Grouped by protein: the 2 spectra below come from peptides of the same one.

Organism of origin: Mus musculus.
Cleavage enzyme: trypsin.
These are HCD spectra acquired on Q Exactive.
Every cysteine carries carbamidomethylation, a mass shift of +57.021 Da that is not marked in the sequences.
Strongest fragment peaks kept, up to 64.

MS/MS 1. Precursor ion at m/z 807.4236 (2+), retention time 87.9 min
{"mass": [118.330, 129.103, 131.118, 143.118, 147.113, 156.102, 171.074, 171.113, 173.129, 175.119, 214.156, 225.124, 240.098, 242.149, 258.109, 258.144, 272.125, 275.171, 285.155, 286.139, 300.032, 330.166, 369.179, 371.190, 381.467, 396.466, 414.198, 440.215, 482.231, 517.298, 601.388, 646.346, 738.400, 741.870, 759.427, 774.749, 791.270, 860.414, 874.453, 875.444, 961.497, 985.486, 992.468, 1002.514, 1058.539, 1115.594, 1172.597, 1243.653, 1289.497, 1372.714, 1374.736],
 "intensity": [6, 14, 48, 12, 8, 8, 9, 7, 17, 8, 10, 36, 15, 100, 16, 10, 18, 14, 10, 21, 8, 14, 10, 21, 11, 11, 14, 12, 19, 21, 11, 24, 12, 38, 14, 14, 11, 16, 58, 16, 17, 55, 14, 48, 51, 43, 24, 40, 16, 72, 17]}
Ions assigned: 147.113 -> y1 | 275.171 -> y2 | 517.298 -> y4 | 646.346 -> y5 | 759.427 -> y6 | 874.453 -> y7 | 1002.514 -> y8 | 1115.594 -> y9 | 1243.653 -> y10 | 1372.714 -> y11 | 242.149 -> b2 | 371.190 -> b3 | 129.103 -> y1-H2O | 258.144 -> y2-NH3 | 985.486 -> y8-NH3 | 741.870 -> y12-H2O 2+ | 225.124 -> b2-NH3 | 482.231 -> b4-NH3 | 214.156 -> a2 | 240.098 -> internal QE-H2O | 258.109 -> internal QE
Candidate peptides:
  LQEQLQDLEELQK	99%

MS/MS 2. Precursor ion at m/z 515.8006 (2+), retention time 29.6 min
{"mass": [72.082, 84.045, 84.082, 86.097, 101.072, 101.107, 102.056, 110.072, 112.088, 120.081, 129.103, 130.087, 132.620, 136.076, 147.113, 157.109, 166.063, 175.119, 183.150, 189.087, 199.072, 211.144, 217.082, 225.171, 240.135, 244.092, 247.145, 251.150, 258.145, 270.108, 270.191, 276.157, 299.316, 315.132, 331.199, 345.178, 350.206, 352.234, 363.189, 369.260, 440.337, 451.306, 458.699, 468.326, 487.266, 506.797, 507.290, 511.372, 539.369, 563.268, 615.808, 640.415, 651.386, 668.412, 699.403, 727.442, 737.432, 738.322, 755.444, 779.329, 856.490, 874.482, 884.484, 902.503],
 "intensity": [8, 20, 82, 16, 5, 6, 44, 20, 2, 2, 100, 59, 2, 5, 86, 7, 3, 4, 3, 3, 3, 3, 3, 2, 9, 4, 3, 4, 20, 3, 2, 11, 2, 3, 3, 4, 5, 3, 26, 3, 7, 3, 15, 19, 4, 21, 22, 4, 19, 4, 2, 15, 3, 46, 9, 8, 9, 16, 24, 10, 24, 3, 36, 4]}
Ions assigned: 147.113 -> y1 | 276.157 -> y2 | 363.189 -> y3 | 563.268 -> y5 | 874.482 -> y8 | 270.191 -> b2 | 369.260 -> b3 | 468.326 -> b4 | 539.369 -> b5 | 668.412 -> b6 | 755.444 -> b7 | 884.484 -> b8 | 129.103 -> y1-H2O | 130.087 -> y1-NH3 | 258.145 -> y2-H2O | 345.178 -> y3-H2O | 856.490 -> y8-H2O | 352.234 -> b3-NH3 | 451.306 -> b4-NH3 | 651.386 -> b6-NH3 | 737.432 -> b7-H2O | 440.337 -> a4 | 511.372 -> a5 | 640.415 -> a6 | 506.797 -> p-H2O 2+ | 507.290 -> p-NH3 2+ | 189.087 -> internal ES-CO | 199.072 -> internal ES-H2O | 217.082 -> internal ES | 72.082 -> imm(V) | 84.045 -> imm(E-H2O) | 84.082 -> imm(K-NH3) | 86.097 -> imm(L/I) | 101.107 -> imm(K) | 102.056 -> imm(E) | 112.088 -> imm(R-NH3)
Candidate peptides:
  RLVVAESEK	99%

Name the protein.
Nuclear mitotic apparatus protein 1 (Numa1, E9Q7G0).